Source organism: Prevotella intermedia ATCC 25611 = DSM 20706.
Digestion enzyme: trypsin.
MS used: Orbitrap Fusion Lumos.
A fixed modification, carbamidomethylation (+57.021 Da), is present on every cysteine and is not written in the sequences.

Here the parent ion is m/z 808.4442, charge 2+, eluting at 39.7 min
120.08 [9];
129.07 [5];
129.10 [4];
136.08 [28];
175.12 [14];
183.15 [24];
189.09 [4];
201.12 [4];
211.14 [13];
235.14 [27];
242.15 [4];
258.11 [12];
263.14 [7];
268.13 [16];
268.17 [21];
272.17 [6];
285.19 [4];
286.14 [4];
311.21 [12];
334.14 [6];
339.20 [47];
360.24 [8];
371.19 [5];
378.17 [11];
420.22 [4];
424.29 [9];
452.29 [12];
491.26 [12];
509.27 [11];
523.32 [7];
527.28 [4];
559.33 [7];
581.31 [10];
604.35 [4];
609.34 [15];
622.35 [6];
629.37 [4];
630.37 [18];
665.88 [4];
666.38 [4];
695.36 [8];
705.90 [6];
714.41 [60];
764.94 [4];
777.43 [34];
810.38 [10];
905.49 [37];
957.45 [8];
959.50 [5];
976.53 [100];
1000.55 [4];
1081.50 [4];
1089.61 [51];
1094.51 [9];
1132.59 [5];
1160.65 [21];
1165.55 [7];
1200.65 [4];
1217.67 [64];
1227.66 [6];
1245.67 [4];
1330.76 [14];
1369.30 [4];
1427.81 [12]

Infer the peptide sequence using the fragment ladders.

Precursor m/z = 808.4442, charge = 2+, neutral mass = 1614.874 Da.

y ladder, read from the C-terminal end, beginning with water plus a proton (19.018):
y1 175.12: +156.10 = R
y3 360.24: +185.12 = a gap that could be G + K
y5 559.33: +199.09 = a gap that could be A + Q
y6 630.37: +71.04 = A
y7 777.43: +147.06 = F
y8 905.49: +128.06 = Q
y9 976.53: +71.04 = A
y10 1089.61: +113.08 = L/I
y11 1160.65: +71.04 = A
y12 1217.67: +57.02 = G
y13 1330.76: +113.09 = L/I
y14 1427.81: +97.05 = P
From the final y ion to the full peptide (MH+): 188.07 = a gap that could be G + M, or S + T

Reading the b ions from the N-terminus, with a proton (1.007) as the start:
b2 189.09: +188.08 = a gap that could be S + T
b3 286.14: +97.05 = P
b 527.28: +241.14 = a gap that could be L/I + Q

Sequence with mass gaps: <188.08>PLGALAQFA<199.09><185.12>R. Each L may be isoleucine.

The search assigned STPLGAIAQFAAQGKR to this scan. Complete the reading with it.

ST weighs 188.080, for the gap of 188.08.
AQ weighs 199.096, for the gap of 199.09.
GK weighs 185.116, for the gap of 185.12.
Total: 1614.884 Da calculated, 1614.874 Da from the precursor.

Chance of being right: 90%
What each peak is: immonium F at 120.08; internal-GA at 129.07; y1 at 175.12; internal-PL-28 at 183.15; b2 at 189.09; internal-PL at 211.14; internal-LGA at 242.15; b3-18 at 268.13; internal-PLG at 268.17; b3 at 286.14; internal-PLGA at 339.20; y3 at 360.24; internal-PLGAI at 452.29; b6-18 at 509.27; internal-PLGAIA at 523.32; b6 at 527.28; y5 at 559.33; y12^2+ at 609.34; b7-18 at 622.35; y6 at 630.37; y13^2+ at 665.88; y13^2+ isotope at 666.38; y14-17^2+ at 705.90; y14^2+ at 714.41; y15^2+ at 764.94; y7 at 777.43; y8 at 905.49; y9-17 at 959.50; y9 at 976.53; y10 at 1089.61; y11 at 1160.65; y12-17 at 1200.65; y12 at 1217.67; y13 at 1330.76; y14 at 1427.81